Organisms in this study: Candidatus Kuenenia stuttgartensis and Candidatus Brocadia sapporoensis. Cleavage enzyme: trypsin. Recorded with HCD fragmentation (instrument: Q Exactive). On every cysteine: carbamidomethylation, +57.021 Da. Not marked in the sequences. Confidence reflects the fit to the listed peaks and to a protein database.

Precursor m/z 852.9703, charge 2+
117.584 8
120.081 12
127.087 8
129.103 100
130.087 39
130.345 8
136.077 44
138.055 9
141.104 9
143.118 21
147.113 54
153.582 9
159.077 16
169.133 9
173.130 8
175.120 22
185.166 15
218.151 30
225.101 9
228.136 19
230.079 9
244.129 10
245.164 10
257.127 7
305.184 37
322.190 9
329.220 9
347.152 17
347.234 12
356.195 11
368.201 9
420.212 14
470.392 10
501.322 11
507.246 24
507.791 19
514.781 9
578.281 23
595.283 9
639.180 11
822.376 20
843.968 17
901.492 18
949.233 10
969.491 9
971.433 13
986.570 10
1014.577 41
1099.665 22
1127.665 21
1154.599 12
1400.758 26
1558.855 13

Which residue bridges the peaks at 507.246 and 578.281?
Subtraction gives 71.035, which matches the residue mass of alanine (A) (71.037).

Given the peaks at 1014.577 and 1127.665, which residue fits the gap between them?
Peak-to-peak difference 113.088; matches leucine or isoleucine (L/I), residue mass 113.084.

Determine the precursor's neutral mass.
A neutral mass of 1703.926 Da follows from (m/z − 1.00728) × 2.

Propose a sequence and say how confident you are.
RPVLYTGGGIIASDSAK (99%)

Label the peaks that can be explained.
147.113 [y1], 218.151 [y2], 305.184 [y3], 420.212 [y4], 507.246 [y5], 578.281 [y6], 901.492 [b9], 1014.577 [b10], 507.791 [b10²⁺], 1127.665 [b11], 1400.758 [b14], 129.103 [y1-H2O], 130.087 [y1-NH3], 1099.665 [a11], 843.968 [precursor-H2O²⁺], 159.077 [int(TG)], 228.136 [int(GGI)], 136.077 [Imm-Y]

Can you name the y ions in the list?
y1, y2, y3, y4, y5 and y6.

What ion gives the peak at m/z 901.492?
You are looking at b9 at m/z 901.492, which corresponds to the first 9 residues (RPVLYTGGG), charge 1+.

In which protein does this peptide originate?
Acetolactate synthase (ilvB, Q1PZC9, Kuenenia stuttgartiensis), residues 212 to 228.